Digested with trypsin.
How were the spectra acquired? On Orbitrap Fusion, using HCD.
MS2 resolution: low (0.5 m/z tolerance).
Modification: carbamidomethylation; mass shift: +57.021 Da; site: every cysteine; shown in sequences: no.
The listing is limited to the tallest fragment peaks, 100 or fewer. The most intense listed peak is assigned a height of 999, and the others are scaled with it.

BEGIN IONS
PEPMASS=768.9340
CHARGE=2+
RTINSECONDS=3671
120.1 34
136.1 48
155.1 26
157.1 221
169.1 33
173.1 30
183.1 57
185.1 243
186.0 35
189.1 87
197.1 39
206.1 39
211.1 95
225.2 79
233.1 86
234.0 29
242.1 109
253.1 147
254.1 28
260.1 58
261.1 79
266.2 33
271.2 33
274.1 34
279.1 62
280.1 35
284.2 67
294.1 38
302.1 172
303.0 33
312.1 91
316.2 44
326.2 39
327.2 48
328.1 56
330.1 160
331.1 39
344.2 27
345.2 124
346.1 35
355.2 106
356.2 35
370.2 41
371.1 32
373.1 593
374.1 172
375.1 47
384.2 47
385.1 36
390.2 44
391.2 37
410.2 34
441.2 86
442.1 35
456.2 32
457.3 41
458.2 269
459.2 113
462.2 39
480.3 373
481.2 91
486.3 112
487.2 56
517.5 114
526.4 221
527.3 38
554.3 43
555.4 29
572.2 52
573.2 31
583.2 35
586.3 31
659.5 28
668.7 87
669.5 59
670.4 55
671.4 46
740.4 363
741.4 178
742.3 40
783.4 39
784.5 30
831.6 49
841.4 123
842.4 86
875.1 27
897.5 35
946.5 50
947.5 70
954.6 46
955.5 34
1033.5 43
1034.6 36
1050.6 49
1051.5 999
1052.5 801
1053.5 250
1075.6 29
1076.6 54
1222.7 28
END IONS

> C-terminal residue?
Lysine (K).

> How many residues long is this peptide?
14 amino acid residues.

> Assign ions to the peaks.
155.1: y_1 +K(+8.01)
284.2: y_2 +E
480.3: y_4 +PV
740.4: y_6 +PY
841.4: y_7 +T
954.6: y_8 +L
1051.5: y_9 +P
526.4: y_9++
185.1: b_2 +AI
316.2: b_3 +M
373.1: b_4 +G
486.3: b_5 +L
583.2: b_6 +P
266.2: y_2-H2O
462.2: y_4-H2O
1033.5: y_9-H2O
517.5: y_9-H2O++
355.2: b_4-H2O
157.1: a_2
345.2: a_4
458.2: a_5
136.1: Imm-Y
356.2: b_4-H2O M+1
374.1: b_4 M+1
481.2: y_4 M+1
741.4: y_6 M+1
955.5: y_8 M+1
1052.5: y_9 M+1

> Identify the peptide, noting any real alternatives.
  AIMGLPLTPYPVEK(+8.01) (0.99)

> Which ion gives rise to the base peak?
Ion: y_9. m/z: 1051.5. Corresponds to the last 9 residues (PLTPYPVEK), charge 1+.

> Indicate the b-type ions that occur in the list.
b2, b3, b4, b5 and b6.

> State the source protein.
Multifunctional protein URA2 (URA2, P07259), residues 1288 to 1301.

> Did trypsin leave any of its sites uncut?
Count: 0.